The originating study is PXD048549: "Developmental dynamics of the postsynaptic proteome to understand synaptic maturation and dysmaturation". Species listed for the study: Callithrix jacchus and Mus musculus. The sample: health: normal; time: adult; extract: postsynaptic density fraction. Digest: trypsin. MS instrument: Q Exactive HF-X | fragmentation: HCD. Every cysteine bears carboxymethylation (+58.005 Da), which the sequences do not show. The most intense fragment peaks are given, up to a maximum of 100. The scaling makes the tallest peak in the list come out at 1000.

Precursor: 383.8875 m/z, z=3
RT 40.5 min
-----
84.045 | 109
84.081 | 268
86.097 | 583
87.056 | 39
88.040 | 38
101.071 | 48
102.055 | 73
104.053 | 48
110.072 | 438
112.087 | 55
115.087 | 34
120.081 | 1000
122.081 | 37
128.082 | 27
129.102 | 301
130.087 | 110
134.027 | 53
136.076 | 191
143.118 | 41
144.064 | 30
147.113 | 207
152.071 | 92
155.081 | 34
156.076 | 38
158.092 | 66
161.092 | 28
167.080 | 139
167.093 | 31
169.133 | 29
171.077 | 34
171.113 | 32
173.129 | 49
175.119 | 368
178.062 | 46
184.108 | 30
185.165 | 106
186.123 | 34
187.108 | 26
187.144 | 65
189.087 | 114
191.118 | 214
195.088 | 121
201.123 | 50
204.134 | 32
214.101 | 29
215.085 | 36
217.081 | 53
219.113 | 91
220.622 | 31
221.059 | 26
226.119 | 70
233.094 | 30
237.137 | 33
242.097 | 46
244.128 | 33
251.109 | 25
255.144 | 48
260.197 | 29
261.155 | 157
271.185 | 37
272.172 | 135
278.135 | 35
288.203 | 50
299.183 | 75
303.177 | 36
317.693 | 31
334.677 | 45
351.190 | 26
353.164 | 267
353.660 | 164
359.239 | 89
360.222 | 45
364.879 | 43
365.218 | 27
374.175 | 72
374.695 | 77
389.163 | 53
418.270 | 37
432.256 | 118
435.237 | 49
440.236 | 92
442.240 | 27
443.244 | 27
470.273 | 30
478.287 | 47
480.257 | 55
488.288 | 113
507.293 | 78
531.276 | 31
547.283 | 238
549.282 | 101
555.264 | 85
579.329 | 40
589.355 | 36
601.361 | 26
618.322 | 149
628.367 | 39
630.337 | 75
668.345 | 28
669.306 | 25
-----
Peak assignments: 84.045 is Imm-E-H2O | 86.097 is Imm-L/I | 102.055 is Imm-E | 110.072 is Imm-H | 112.087 is Imm-R-NH3 | 158.092 is y1-NH3 | 167.093 is a2 | 175.119 is y1 | 195.088 is b2 | 288.203 is y2 | 351.190 is b3 | 359.239 is y3 | 364.879 is y9 3+ | 470.273 is y4-H2O | 478.287 is y8 2+ | 488.288 is y4 | 531.276 is b5-H2O | 549.282 is b5 | 601.361 is y5
Peptide matches:
  GHRPTLEALR, 99%
PTMs: none | Chemical formula: C49H84N18O14 | Mass error: -0.7 ppm | Share of listed intensity explained: 26% | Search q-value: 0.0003 | Source protein: Spectrin beta chain (SPTBN2, A0A8I3WMR6) | Position in protein: 805-814 | Measured neutral mass: 1148.641 Da | Residues the ladder does not order: P4-T5